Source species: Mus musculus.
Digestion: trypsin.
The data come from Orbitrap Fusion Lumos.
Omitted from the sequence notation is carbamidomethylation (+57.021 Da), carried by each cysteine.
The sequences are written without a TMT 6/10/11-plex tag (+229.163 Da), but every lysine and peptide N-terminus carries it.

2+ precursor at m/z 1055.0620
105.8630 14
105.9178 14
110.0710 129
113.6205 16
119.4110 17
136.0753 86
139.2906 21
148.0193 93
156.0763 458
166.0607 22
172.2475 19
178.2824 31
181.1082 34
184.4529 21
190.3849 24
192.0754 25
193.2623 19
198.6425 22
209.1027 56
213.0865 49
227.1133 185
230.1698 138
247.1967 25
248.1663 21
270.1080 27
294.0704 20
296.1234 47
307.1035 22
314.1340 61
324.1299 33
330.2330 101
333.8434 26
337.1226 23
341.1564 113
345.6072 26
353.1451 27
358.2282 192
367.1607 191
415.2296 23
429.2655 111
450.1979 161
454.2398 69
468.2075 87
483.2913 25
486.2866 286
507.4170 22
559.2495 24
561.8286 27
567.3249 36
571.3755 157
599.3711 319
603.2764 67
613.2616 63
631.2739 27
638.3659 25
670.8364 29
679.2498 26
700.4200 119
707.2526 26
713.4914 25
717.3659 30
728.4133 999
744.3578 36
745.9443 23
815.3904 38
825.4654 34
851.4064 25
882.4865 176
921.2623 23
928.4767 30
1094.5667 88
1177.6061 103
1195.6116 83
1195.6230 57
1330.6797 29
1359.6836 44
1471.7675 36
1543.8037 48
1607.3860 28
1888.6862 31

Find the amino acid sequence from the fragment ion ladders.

The precursor, m/z 1055.0620 with charge state 2+, has neutral mass 2108.109 Da.

y series, C-terminal end first, starting from the mass of water plus a proton (19.018):
y1 156.0763: +137.0585 = H
y2 227.1133: +71.0370 = A
y3 341.1564: +114.0431 = N
y4 454.2398: +113.0834 = L/I
y5 567.3249: +113.0851 = L/I
y6 638.3659: +71.0410 = A
MH+ exceeds the last y ion by 1470.75, corresponding to a gap, not read here

The b series is read from the N-terminus and starts from a proton (1.007):
b1 358.2282: +357.2209 = Q with the terminal +229.16
b2 429.2655: +71.0373 = A
b3 486.2866: +57.0211 = G
b4 599.3711: +113.0845 = L/I
b5 728.4133: +129.0422 = E
b6 825.4654: +97.0521 = P
b7 882.4865: +57.0211 = G
b9 1094.5667: +212.0802 = tentatively D + P, order unknown
b10 1195.6116: +101.0449 = T
b12 1471.7675: +276.1559 = tentatively L/I + Y, order unknown

That gives QAGLEPG[212.0802]T[276.1559]ALLNAH; these steps do not settle the rest. Each L may be isoleucine.

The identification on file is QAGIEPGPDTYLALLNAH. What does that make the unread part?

- PD: calculated 212.080, observed 212.0802
- YL: calculated 276.147, observed 276.1559
The whole peptide comes to 2108.111 Da, against 2108.109 measured.

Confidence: 99%
Interpreted peaks:
- 110.0710: imm(H)
- 136.0753: imm(Y)
- 156.0763: y1
- 209.1027: y2-18
- 213.0865: internal PD
- 227.1133: y2
- 230.1698: intact tag
- 270.1080: internal GPD
- 296.1234: internal PDT-18
- 314.1340: internal PDT
- 324.1299: y3-17
- 330.2330: a1
- 341.1564: y3
- 358.2282: b1
- 367.1607: internal PGPD
- 429.2655: b2
- 454.2398: y4
- 468.2075: internal PGPDT
- 486.2866: b3
- 567.3249: y5
- 571.3755: a4
- 599.3711: b4
- 631.2739: internal PGPDTY
- 638.3659: y6
- 700.4200: a5
- 728.4133: b5
- 825.4654: b6
- 882.4865: b7
- 1094.5667: b9
- 1177.6061: b10-18
- 1195.6116: b10
- 1471.7675: b12